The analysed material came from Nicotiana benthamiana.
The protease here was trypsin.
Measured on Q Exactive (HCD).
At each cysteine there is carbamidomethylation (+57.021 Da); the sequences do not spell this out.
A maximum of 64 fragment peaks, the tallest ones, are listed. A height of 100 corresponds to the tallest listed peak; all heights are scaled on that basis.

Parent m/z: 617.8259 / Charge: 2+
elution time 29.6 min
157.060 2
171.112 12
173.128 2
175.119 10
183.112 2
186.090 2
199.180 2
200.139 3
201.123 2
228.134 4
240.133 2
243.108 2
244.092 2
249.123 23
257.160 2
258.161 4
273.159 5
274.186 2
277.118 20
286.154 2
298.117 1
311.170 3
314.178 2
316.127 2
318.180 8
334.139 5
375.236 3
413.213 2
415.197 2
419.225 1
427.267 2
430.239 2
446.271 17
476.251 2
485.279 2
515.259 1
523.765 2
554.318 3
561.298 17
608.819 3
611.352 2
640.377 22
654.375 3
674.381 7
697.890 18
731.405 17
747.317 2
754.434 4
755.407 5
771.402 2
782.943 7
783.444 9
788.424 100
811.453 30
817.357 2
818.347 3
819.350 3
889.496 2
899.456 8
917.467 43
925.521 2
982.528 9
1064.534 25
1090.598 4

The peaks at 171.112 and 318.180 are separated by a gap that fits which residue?
Measured gap 147.068 versus residue mass 147.068: a match to phenylalanine (F).

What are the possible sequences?
1) GIFEGGLDATVR, 99%

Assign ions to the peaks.
b2 171.112; int. TV-CO 173.128; y1 175.119; int. TV-H2O 183.112; int. TV 201.123; int. GGL 228.134; int. EGG 244.092; int. FE-CO 249.123; y2-NH3 257.160; y2 274.186; int. FE 277.118; int. FEG-H2O 316.127; b3 318.180; int. FEG 334.139; y3 375.236; y4 446.271; y10-H2O^2+ 523.765; y5 561.298; precursor-H2O^2+ 608.819; y6 674.381; y7 731.405; y8-NH3 771.402; y8 788.424; y9-H2O 899.456; y9 917.467; y10 1064.534